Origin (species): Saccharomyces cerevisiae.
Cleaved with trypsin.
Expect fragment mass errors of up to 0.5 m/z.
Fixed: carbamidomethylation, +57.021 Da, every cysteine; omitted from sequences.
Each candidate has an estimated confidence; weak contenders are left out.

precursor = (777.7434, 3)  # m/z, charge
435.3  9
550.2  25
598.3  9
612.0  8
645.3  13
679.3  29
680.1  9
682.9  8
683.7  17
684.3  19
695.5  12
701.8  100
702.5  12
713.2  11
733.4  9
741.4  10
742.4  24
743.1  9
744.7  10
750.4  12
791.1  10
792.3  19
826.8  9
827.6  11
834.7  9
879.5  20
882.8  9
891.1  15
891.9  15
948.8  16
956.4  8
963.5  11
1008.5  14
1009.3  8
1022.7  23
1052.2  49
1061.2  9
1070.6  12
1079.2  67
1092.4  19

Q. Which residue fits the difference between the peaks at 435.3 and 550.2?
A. Gap: 114.9 | Match: aspartate (D) | Residue mass: 115.0

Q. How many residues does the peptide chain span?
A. It contains 21 residues.

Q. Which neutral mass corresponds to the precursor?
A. The calculation (m/z − 1.00728) × 3 returns 2330.208 Da.

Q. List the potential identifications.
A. TAKPVPVITSEVTESLEDM[Oxidation]IR 99%

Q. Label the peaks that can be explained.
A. y3+ 435.3, y4+ 550.2, b12++ 612.0, y5+ 679.3, y5+ M+1 680.1, y12++ 713.2, y6+ 792.3, b16++ 826.8, y7+ 879.5, b18++ 948.8, y8+ 1008.5, b19++ 1022.7, b20++ 1079.2

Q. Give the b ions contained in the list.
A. b12, b16, b18, b19 and b20.

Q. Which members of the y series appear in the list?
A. y3, y4, y5, y6, y7, y8 and y12.

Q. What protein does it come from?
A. U3 small nucleolar RNA-associated protein MPP10 (MPP10, P47083), residues 350 to 370.